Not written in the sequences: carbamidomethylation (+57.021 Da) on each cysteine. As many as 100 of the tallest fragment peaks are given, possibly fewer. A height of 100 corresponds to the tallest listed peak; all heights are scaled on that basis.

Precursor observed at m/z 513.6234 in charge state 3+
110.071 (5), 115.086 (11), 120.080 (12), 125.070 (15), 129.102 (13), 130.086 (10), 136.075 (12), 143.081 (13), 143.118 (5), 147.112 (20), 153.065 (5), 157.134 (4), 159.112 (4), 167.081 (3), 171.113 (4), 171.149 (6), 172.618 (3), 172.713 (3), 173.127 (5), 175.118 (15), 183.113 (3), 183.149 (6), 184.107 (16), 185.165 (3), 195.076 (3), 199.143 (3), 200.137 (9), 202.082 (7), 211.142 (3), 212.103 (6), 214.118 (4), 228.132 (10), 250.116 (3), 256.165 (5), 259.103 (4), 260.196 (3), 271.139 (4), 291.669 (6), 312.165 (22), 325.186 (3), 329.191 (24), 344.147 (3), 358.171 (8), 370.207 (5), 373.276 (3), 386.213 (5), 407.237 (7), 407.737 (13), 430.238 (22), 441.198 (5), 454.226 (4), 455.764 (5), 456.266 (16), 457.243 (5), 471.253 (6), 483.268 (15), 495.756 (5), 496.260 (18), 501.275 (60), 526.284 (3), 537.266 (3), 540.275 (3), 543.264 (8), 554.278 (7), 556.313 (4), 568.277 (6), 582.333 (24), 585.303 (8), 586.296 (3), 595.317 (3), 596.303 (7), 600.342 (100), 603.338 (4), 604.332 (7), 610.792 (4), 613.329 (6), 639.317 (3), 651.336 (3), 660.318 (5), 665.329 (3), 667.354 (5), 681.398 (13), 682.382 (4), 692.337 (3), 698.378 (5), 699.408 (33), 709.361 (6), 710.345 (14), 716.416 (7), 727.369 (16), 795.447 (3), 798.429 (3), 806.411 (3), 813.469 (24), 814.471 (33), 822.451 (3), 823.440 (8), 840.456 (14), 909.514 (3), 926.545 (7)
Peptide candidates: {"AALNSGVNIVVATPGR": "99%"}
PTMs: none | Chemical formula: C66H115N21O21 | Precursor mass error: -6.0 ppm | Matched intensity: 57% | Backbone bonds with an ion: 12 of 15 | Order not shown by the fragments: G6-V7, P14-G15
Identified fragments:
600.342,y6
501.275,y5
699.408,y7
582.333,y6-H2O
329.191,y3
430.238,y4
312.165,y3-NH3
727.369,b8
483.268,y5-H2O
175.118,y1
125.070,b2-H2O
710.345,b8-NH3
840.456,b9
681.398,y7-H2O
143.081,b2
115.086,a2
228.132,internal LN
200.137,internal LN-CO
358.171,internal NSGV
202.082,internal NS
926.545,y9
596.303,b7-NH3
171.149,internal VV-CO
291.669,y6-H2O^2
613.329,b7
709.361,b8-H2O
457.243,b5
143.118,internal VA-CO
370.207,b4
256.165,b3
259.103,internal NSG
682.382,y7-NH3
214.118,internal VN
171.113,internal VA
271.139,internal GVN
595.317,b7-H2O
909.514,y9-NH3
199.143,internal VV
822.451,b9-H2O
Another precursor seems to contribute: NPPIDDLIK (2+), giving y1 147.112, b2 212.103, y2 260.196, y3 373.276, b5 537.266, y6 716.416, y7 813.469

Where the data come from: The proteins underwent trypsin digestion. Instrument = Orbitrap Exploris 480; fragmentation = HCD.